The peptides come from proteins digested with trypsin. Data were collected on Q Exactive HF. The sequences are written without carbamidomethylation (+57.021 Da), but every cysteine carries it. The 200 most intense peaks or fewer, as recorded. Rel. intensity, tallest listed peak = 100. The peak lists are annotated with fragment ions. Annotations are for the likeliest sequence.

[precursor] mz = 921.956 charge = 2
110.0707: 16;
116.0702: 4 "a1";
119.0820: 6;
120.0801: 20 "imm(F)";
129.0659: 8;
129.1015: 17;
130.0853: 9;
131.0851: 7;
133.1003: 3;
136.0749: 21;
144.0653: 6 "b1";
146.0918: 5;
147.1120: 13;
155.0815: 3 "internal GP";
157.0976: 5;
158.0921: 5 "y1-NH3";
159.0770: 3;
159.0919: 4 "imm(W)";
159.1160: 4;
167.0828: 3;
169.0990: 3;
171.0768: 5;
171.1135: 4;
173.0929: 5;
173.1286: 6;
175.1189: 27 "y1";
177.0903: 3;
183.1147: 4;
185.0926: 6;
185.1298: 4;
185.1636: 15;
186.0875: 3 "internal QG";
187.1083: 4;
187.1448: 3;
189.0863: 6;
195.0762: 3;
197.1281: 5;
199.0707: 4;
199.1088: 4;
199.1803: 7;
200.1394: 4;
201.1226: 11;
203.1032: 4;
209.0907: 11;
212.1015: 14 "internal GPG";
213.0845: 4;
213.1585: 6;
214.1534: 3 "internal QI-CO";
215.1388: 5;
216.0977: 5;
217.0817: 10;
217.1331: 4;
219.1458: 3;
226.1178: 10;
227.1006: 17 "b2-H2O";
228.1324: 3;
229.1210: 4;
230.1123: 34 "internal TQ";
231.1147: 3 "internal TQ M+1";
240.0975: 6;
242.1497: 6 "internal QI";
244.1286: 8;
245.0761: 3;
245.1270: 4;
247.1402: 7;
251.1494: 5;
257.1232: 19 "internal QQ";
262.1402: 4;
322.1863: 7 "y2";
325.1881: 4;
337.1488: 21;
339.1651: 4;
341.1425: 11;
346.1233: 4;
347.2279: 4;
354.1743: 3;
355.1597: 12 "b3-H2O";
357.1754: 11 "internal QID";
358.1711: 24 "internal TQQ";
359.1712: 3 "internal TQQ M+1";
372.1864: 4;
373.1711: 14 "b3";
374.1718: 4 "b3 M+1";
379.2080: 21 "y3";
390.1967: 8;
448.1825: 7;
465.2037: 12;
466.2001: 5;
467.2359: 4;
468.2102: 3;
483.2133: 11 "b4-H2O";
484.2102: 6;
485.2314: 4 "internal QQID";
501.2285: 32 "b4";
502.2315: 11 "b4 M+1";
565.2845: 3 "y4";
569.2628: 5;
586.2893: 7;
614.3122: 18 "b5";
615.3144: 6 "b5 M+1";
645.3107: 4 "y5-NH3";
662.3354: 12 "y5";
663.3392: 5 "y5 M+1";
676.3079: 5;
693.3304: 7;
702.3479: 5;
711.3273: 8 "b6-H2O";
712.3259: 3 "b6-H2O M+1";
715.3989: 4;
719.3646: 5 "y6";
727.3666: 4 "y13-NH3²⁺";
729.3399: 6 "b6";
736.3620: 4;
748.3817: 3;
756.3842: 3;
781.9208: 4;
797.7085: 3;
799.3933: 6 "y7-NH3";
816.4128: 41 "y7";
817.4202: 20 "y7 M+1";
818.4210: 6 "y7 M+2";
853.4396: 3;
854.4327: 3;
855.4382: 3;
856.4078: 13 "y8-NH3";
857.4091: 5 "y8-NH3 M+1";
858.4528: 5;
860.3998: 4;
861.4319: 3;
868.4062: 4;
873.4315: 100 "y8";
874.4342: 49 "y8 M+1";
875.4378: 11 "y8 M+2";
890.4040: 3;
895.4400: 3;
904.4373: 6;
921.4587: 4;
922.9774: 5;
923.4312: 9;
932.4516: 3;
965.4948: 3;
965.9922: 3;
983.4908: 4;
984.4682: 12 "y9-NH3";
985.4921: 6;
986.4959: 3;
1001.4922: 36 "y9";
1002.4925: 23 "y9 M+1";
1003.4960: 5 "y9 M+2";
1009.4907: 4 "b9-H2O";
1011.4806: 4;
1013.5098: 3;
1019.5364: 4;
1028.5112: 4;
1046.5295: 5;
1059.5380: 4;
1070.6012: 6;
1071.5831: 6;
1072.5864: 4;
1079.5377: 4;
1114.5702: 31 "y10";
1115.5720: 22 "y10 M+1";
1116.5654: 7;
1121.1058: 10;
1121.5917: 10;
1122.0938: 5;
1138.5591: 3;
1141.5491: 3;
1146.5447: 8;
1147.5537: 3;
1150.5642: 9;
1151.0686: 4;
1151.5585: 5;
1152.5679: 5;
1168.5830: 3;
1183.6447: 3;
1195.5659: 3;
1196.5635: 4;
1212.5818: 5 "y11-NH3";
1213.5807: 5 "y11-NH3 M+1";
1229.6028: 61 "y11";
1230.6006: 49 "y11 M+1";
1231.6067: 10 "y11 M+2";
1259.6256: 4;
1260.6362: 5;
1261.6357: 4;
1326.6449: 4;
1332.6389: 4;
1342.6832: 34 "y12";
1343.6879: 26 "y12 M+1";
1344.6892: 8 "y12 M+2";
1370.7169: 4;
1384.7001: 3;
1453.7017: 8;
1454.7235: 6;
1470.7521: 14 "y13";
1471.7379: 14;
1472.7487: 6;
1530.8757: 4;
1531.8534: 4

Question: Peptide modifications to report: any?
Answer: Yes, it bears acetylation on the N-terminus.

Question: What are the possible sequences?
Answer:
  [Acetyl]-TTQQIDLQGPGPWGFR 90%